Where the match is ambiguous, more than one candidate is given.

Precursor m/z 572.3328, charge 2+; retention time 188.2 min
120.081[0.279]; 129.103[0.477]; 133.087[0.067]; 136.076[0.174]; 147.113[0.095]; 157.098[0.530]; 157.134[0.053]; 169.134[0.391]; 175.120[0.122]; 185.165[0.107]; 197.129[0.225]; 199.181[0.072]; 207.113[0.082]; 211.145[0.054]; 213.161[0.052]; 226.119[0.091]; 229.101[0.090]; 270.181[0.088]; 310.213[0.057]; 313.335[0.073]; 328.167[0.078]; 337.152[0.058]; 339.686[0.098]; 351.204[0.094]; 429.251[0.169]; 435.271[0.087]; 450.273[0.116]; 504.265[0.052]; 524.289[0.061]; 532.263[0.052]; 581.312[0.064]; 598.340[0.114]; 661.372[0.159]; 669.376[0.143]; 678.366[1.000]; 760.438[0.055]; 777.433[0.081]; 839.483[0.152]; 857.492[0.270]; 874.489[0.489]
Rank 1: [+43.0058]-LIPVPMVGFK (secure, 99%)
Formula: C55H90N12O12S
Theoretical neutral mass: 1142.6522 Da
Explained intensity: 67%
Bonds covered: 8 of 9
Source protein: Nucleoporin p54 (NUP54, Q7Z3B4)
Protein's organism: Homo sapiens
Measured neutral mass: 1142.651 Da
Order taken from the database: G8-F9
Explained peaks: 147.11 -> y1 | 351.20 -> y3 | 450.27 -> y4 | 581.31 -> y5 | 678.37 -> y6 | 339.69 -> y6²⁺ | 777.43 -> y7 | 874.49 -> y8 | 157.10 -> b1 | 270.18 -> b2 | 129.10 -> a1 | 169.13 -> int PV-CO | 197.13 -> int PV | 211.15 -> int IP | 229.10 -> int PM | 310.21 -> int IPV | 328.17 -> int VPM | 524.29 -> int PVPMV | 532.26 -> int PMVGF | 120.08 -> immonium F

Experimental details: Material from Homo sapiens was analysed. Sample conditions: run type: fraction series; strain: HEK293; material: cells; dose: 250 µg peptide; fraction: 05. Digestion was done with trypsin. Fragmentation type: HCD.